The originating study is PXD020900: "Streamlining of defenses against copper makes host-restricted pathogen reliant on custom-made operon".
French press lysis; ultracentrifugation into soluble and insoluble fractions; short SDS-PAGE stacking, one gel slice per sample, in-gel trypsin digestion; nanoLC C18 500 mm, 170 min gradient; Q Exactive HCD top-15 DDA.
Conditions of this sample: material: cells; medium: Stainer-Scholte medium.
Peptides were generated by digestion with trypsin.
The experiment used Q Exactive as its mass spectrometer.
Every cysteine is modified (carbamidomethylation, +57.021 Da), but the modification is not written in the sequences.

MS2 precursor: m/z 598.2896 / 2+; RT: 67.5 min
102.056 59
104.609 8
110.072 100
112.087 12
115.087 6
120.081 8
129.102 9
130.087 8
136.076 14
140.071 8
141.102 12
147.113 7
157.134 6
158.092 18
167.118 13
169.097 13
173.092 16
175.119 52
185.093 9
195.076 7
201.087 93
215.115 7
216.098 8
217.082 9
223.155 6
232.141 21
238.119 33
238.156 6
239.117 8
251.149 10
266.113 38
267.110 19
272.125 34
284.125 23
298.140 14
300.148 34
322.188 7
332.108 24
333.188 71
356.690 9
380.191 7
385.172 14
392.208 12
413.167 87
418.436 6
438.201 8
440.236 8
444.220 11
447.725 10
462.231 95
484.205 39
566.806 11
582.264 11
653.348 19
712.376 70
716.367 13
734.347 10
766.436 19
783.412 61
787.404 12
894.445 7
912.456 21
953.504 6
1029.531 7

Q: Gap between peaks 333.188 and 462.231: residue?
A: The difference is 129.043, which corresponds to glutamate (E), residue mass 129.043.

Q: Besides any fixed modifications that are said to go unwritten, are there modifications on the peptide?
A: Yes. Mods: cyclisation to pyroglutamate on the N-terminus.

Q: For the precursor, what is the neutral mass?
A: Multiplying (m/z − 1.00728) by 2 gives a neutral mass of 1194.565 Da.

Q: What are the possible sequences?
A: {"(pyro)-QTAEALHETGR": "99%"}

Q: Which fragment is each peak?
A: E immonium (102.056), H immonium (110.072), R-NH3 immonium (112.087), y1-NH3 (158.092), internal TA (173.092), y1 (175.119), a2 (185.093), b2-H2O (195.076), internal AE (201.087), y2-NH3 (215.115), internal LH-CO (223.155), y2 (232.141), internal LH (251.149), b3-H2O (266.113), internal HE (267.110), internal AEA (272.125), b3 (284.125), y5^2+ (300.148), internal ALH (322.188), y3 (333.188), y6^2+ (356.690), internal LHE (380.191), a4 (385.172), y7^2+ (392.208), b4 (413.167), y4-H2O (444.220), y8-H2O^2+ (447.725), y4 (462.231), b5 (484.205), y5-NH3 (582.264), y6 (712.376), b7 (734.347), y7 (783.412), y8-H2O (894.445), y8 (912.456)

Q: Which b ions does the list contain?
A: b3, b4, b5 and b7.

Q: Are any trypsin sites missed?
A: No.

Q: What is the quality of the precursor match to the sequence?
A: The calculated value is m/z 598.2887, and the resulting error is +1.4 ppm.